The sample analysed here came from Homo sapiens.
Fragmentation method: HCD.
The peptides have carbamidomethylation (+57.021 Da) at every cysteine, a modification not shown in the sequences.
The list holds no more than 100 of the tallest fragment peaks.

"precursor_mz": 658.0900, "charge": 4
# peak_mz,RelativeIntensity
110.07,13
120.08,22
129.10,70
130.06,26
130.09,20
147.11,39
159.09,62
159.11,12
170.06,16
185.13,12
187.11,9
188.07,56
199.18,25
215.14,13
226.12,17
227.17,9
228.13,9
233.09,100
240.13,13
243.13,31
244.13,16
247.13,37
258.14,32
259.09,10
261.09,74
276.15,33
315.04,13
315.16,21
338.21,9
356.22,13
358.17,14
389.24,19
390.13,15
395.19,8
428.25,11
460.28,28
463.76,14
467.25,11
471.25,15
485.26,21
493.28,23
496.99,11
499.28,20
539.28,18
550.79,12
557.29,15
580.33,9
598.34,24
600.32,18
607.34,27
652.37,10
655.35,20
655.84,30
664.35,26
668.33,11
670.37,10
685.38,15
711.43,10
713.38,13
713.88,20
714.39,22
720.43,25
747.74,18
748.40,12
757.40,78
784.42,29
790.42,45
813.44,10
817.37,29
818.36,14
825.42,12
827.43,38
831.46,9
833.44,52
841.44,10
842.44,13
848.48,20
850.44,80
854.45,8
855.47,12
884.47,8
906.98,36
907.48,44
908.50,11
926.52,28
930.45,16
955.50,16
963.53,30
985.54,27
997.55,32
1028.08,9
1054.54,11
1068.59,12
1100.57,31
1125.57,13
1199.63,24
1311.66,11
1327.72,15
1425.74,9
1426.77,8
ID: MEEADKLLWSVQVDHQLFALEK
Confidence: very high, 99%
Modified residues: none
Backbone bonds with an ion: 20 of 21
Source protein: KICSTOR complex protein ITFG2 (ITFG2, Q969R8)
Protein positions: 291-312
Fragment assignments: imm. H 110.07 | imm. F 120.08 | y1-H2O 129.10 | y1-NH3 130.09 | y1 147.11 | imm. W 159.09 | SV-CO internal 159.11 | AL internal 185.13 | SV internal 187.11 | LL-CO internal 199.18 | LE-CO internal 215.14 | LL internal 227.17 | VQ internal 228.13 | a2 233.09 | LE internal 243.13 | DK internal 244.13 | y2-H2O 258.14 | EE internal 259.09 | b2 261.09 | y2 276.15 | ADK internal 315.16 | y3 389.24 | b3 390.13 | ADKL internal 428.25 | y4 460.28 | y8++ 493.28 | y9++ 550.79 | y10++ 600.32 | y5 607.34 | y11-H2O++ 655.35 | y11-NH3++ 655.84 | y11++ 664.35 | y17+++ 685.38 | y12++ 713.88 | y12++ 13C 714.39 | y6 720.43 | y13-H2O++ 748.40 | y13++ 757.40 | y20+++ 790.42 | b7 817.37 | y7-NH3 831.46 | y21+++ 833.44 | y14-H2O++ 841.44 | y7 848.48 | y14++ 850.44 | y15++ 906.98 | y15++ 13C 907.48 | b8 930.45 | y16++ 963.53 | y8 985.54 | y9 1100.57 | y10 1199.63 | y11 1327.72 | y12 1426.77